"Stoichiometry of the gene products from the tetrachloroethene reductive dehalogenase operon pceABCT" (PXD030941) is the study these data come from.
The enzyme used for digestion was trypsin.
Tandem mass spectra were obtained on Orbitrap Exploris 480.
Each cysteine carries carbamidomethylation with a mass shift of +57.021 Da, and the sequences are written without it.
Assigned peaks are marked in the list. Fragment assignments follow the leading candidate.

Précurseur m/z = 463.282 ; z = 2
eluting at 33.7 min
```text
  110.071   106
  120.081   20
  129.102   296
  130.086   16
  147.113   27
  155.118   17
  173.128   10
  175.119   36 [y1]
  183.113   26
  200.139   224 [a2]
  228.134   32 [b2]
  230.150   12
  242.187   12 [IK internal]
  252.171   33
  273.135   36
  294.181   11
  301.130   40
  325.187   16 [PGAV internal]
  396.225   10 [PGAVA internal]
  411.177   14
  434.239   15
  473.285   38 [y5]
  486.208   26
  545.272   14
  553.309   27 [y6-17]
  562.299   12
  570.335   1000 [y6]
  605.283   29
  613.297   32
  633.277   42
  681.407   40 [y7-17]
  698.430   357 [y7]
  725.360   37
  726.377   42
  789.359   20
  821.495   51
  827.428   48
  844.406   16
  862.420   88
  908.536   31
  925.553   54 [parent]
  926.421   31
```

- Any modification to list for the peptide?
  No, none to report.

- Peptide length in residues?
  9 residues.

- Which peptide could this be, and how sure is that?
  1. NIKPGAVAR, probability 0.95

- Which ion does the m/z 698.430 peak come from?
  m/z 698.430 is identified as y7, representing the last 7 residues (KPGAVAR), charge 1+.